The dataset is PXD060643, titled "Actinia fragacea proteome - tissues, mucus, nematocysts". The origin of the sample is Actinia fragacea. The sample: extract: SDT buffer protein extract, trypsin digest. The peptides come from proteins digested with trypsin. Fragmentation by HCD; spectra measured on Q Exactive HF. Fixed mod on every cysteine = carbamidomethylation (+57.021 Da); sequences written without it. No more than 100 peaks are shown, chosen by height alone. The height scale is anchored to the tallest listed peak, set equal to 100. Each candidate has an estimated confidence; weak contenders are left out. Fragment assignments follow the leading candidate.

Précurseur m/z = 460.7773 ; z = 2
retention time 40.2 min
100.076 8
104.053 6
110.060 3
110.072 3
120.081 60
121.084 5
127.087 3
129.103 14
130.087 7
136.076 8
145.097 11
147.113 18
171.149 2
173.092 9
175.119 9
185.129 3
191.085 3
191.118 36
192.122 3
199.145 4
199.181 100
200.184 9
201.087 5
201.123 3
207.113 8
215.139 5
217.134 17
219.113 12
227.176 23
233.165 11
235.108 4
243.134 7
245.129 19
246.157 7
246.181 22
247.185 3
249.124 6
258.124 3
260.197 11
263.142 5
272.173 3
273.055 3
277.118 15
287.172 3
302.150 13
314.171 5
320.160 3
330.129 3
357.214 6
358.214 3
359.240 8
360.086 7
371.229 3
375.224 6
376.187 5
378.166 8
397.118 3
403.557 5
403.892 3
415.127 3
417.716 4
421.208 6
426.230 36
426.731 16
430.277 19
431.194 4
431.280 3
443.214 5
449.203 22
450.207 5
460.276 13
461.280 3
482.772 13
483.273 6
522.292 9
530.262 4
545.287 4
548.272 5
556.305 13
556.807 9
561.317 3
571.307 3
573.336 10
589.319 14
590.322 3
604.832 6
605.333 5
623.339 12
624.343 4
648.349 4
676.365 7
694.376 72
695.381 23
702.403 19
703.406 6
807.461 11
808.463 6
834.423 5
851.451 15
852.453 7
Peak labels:
mz,ion
147.113,y1 +K
246.181,y2 +V
375.224,y3 +E
522.292,y4 +F
623.339,y5 +T
694.376,y6 +A
807.461,y7 +I
227.176,b2 +LI
129.103,y1-18
130.087,y1-17
357.214,y3-18
676.365,y6-18
199.181,a2
302.150,internal-ATF-18
320.160,internal-ATF
376.187,internal-FEV
378.166,internal-TFE
449.203,internal-ATFE
120.081,imm F
121.084,imm F 13C
200.184,a2 13C
247.185,y2 13C
358.214,y3-18 13C
450.207,internal-ATFE 13C
624.343,y5 13C
695.381,y6 13C
808.463,y7 13C
Top hit: LIATFEVK
Probability correct: 0.99
Share of listed intensity explained: 46%; Cleavages seen: 7 of 7; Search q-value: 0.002; Source protein: Heat shock protein beta-6-like (LOC116303826, A0A6P8IQR8); Neutral mass: 919.540 Da; Termini: one end was not made by the enzyme; Residues whose order the peaks leave open: none